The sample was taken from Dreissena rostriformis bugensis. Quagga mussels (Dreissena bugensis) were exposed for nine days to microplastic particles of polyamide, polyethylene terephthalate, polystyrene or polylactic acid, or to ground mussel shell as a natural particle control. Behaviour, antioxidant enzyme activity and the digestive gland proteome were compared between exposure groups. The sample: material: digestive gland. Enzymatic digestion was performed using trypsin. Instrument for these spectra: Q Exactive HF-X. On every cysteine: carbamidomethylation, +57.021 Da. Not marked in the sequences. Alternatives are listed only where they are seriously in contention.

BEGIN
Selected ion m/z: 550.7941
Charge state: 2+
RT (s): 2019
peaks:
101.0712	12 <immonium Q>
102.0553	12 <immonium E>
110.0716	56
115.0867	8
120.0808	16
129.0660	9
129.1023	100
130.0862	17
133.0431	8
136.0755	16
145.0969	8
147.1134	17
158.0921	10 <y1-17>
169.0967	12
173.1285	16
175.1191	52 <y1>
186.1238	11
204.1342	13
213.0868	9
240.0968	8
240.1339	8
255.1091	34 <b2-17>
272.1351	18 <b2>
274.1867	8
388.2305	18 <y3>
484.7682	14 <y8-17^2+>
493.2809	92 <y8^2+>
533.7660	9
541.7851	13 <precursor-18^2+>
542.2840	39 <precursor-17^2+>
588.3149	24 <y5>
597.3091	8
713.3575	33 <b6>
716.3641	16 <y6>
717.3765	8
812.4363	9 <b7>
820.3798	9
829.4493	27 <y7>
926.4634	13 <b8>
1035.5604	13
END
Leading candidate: DRLQAEVNR - very high
Modified residues: none
Chemical formula: C44H77N17O16
Theoretical neutral mass: 1099.5734 Da
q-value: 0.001
Specificity: one end was not made by the enzyme
Order not fixed by the main ion series: A5-E6